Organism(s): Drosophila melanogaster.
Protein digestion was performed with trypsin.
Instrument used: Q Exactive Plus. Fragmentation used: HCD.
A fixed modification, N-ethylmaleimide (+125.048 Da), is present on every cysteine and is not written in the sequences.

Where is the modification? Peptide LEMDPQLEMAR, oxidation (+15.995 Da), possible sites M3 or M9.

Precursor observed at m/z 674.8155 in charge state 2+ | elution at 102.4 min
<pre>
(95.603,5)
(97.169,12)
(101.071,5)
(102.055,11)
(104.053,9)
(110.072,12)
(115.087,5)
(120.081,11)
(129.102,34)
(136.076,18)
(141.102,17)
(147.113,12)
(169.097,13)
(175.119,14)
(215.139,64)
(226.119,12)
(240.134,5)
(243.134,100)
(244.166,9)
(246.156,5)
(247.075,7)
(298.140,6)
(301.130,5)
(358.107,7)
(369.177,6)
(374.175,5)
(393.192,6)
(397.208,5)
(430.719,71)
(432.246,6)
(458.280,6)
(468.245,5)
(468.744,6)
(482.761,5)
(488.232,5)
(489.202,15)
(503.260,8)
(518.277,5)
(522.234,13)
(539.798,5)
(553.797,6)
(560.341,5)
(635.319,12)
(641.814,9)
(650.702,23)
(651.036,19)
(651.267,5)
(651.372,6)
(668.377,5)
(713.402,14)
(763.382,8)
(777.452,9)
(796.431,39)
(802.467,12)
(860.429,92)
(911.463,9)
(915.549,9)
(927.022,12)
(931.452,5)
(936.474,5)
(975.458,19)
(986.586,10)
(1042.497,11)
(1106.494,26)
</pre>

With the modification at M9, the peptide reads LEMDPQLEM(ox)AR. The evidence from y7 2+ at 430.719, y7 at 860.429 and y8 at 975.458 fits M9 and not M3.

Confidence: 99%
Ion assignments: 101.071 Q immonium; 102.055 E immonium; 104.053 M immonium; 175.119 y1; 215.139 a2; 226.119 internal-PQ; 243.134 b2; 246.156 y2; 247.075 internal-MD; 374.175 b3; 393.192 y3; 430.719 y7 2+; 488.232 y8 2+; 489.202 b4; 522.234 y4; 635.319 y5; 763.382 y6; 796.431 y7-CH4SO; 860.429 y7; 911.463 y8-CH4SO; 975.458 y8; 1042.497 y9-CH4SO; 1106.494 y9
Likely co-fragmented peptide: APAEVKPGADVALEIKTSPK, charge 3, m/z 674.38; its peaks: 147.113 y1; 169.097 b2; 240.134 b3; 244.166 y2; 369.177 b4; 432.246 y4; 468.245 b5; 560.341 y5; 802.467 y7; 915.549 y8; 936.474 b10; 986.586 y9